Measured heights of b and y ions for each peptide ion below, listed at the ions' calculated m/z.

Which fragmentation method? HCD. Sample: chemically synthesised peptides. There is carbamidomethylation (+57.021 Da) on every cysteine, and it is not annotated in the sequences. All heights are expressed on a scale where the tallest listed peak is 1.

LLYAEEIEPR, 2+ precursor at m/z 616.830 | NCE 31
175.119; 0.02 y(1) | 227.175; 0.58 b(2) | 272.172; 0.40 y(2) | 390.239; 0.13 b(3) | 401.214; 0.12 y(3) | 461.276; 0.02 b(4) | 503.746; 0.05 y(8)++ | 514.298; 0.18 y(4) | 560.288; 0.03 y(9)++ | 590.318; 0.02 b(5)
643.341; 0.30 y(5) | 719.361; 0.02 b(6) | 772.384; 0.52 y(6) | 843.421; 0.63 y(7) | 1006.484; 1.00 y(8) | 1119.568; 0.08 y(9)

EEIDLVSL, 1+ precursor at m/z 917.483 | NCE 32
219.134; 0.08 y(2) | 259.092; 0.50 b(2) | 372.177; 0.23 b(3) | 487.203; 1.00 b(4) | 600.288; 0.43 b(5)

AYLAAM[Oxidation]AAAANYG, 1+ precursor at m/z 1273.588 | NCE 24
419.229; 0.05 b(4) | 490.266; 0.06 b(5) | 637.301; 0.32 b(6) | 708.339; 0.53 b(7) | 779.376; 0.89 b(8) | 784.329; 0.10 y(8) | 850.413; 0.97 b(9) | 855.367; 0.10 y(9) | 921.450; 0.70 b(10) | 1035.493; 0.35 b(11)
1039.488; 0.06 y(11) | 1198.556; 1.00 b(12)

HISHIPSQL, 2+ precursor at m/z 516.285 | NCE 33
132.102; 0.07 y(1) | 238.124; 0.03 b(4)++ | 251.150; 0.28 b(2) | 260.160; 0.16 y(2) | 294.666; 0.14 b(5)++ | 338.182; 0.45 b(3) | 343.193; 0.09 b(6)++ | 347.193; 0.11 y(3) | 386.709; 0.13 b(7)++ | 444.245; 0.59 y(4)
450.738; 0.08 b(8)++ | 475.241; 0.65 b(4) | 557.329; 0.05 y(5) | 588.325; 1.00 b(5) | 685.378; 0.02 b(6) | 772.410; 0.05 b(7) | 781.420; 0.04 y(7) | 894.504; 0.02 y(8) | 900.469; 0.03 b(8)

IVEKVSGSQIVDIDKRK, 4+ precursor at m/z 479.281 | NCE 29
147.113; 0.46 y(1) | 213.160; 0.26 b(2) | 216.158; 0.07 y(3)++ | 273.672; 0.03 y(4)++ | 303.214; 0.04 y(2) | 330.214; 0.26 y(5)++ | 357.213; 0.12 b(7)++ | 372.224; 0.02 y(9)+++ | 387.727; 0.09 y(6)++ | 431.309; 0.18 y(3)
437.261; 0.26 y(7)++ | 493.803; 0.23 y(8)++ | 524.974; 0.22 y(14)+++ | 546.336; 0.15 y(4) | 557.833; 0.09 y(9)++ | 567.988; 0.48 y(15)+++ | 601.011; 0.81 y(16)+++ | 601.349; 1.00 y(10)++ | 629.859; 0.11 y(11)++ | 673.375; 0.49 y(12)++
713.419; 0.05 b(7) | 722.910; 0.49 y(13)++ | 774.447; 0.23 y(6) | 786.957; 0.13 y(14)++ | 800.451; 0.04 b(8) | 873.515; 0.12 y(7) | 928.510; 0.09 b(9)